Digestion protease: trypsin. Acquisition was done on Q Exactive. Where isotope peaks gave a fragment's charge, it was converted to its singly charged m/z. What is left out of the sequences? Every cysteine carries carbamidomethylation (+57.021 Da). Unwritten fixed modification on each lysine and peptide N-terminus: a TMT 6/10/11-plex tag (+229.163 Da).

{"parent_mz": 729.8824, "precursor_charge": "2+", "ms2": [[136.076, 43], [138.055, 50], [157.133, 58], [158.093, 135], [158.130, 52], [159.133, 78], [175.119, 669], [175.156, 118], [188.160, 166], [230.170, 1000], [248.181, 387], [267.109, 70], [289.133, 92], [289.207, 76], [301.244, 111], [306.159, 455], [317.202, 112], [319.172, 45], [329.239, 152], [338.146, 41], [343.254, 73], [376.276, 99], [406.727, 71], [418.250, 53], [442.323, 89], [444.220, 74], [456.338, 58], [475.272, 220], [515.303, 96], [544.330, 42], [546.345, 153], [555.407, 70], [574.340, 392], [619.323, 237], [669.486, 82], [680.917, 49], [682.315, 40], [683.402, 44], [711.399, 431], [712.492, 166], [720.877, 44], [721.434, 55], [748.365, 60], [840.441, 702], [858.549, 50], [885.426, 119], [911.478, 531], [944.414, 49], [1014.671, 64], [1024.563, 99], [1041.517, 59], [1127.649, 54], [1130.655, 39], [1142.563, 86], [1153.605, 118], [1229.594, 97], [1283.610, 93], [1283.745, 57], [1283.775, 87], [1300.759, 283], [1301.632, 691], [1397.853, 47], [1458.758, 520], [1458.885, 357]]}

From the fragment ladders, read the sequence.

A neutral mass of 1457.750 Da follows from the precursor at m/z 729.8824 with charge 2+.

y ladder from the C-terminus, baseline water + proton = 19.018:
y1 175.119: +156.101 = R
y2 306.159: +131.040 = M
y 619.323: +313.164 = unidentified residues
y 748.365: +129.042 = E
y 885.426: +137.061 = H
y 1041.517: +156.091 = perhaps R, or G + V (order unknown)
y 1142.563: +101.046 = T
MH+ - last y ion: 316.19 = S with the terminal +229.16

b ladder, read from the N-terminal end, beginning with a proton (1.007):
b1 317.202: +316.195 = S with the terminal +229.16
b2 418.250: +101.048 = T
b3 475.272: +57.022 = G
b4 574.340: +99.068 = V
b5 711.399: +137.059 = H
b6 840.441: +129.042 = E
b7 911.478: +71.037 = A
b8 1024.563: +113.085 = L/I
b9 1153.605: +129.042 = E
Subtract the last b ion from the whole peptide (MH+, less water): 287.14 = perhaps M + R, or T + W (order unknown)

The peptide comes out as STGVHEALEMR, calculated mass 1457.750 Da. Note that the steps do not separate L from I.

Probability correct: 0.99
What each peak is:
mz,ion
175.119,y1
306.159,y2
619.323,y5
748.365,y6
885.426,y7
1041.517,y9
1142.563,y10
317.202,b1
418.250,b2
475.272,b3
574.340,b4
711.399,b5
840.441,b6
911.478,b7
1024.563,b8
1153.605,b9
158.093,y1-NH3
289.133,y2-NH3
289.207,a1
546.345,a4
683.402,a5
720.877,precursor-H2O++
1458.758,precursor
267.109,internal HE
338.146,internal HEA
230.170,tag ion